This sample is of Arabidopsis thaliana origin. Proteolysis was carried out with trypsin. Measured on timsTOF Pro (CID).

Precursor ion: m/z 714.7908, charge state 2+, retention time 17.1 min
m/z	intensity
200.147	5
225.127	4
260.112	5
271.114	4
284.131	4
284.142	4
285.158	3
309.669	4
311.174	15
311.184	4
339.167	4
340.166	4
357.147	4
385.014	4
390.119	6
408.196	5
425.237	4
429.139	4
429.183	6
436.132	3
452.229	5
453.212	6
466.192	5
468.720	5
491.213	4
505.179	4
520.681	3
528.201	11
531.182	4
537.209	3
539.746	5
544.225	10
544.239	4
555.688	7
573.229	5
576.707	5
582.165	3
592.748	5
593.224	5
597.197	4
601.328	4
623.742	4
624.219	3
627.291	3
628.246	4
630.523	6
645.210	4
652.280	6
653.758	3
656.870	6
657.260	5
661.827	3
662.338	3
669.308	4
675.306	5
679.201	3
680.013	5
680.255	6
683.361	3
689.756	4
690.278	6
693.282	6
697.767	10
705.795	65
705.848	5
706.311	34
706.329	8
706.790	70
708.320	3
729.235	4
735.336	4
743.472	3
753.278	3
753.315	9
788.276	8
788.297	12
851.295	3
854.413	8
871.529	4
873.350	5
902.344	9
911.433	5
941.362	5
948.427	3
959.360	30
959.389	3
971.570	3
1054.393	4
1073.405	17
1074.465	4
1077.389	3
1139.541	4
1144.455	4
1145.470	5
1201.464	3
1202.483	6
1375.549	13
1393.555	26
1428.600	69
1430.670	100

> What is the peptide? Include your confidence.
QVGANGNEDDSWH
Assignment confidence: almost certain, 99%

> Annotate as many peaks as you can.
b3 = 285.158, b4-NH3 = 339.167, y3 = 429.183, b5-H2O = 452.229, b5-NH3 = 453.212, y9-H2O(2+) = 528.201, y9(2+) = 537.209, y4 = 544.225, prec-H2O(2+) = 705.795, b8-NH3 = 753.315, y6 = 788.276, y7 = 902.344, y8-H2O = 941.362, y8 = 959.360, y9 = 1073.405, y10 = 1144.455, y11 = 1201.464, prec = 1428.600

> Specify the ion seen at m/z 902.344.
The peak at m/z 902.344 is the ion y7, which here means the last 7 residues (NEDDSWH), charge 1+.

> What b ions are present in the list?
b3.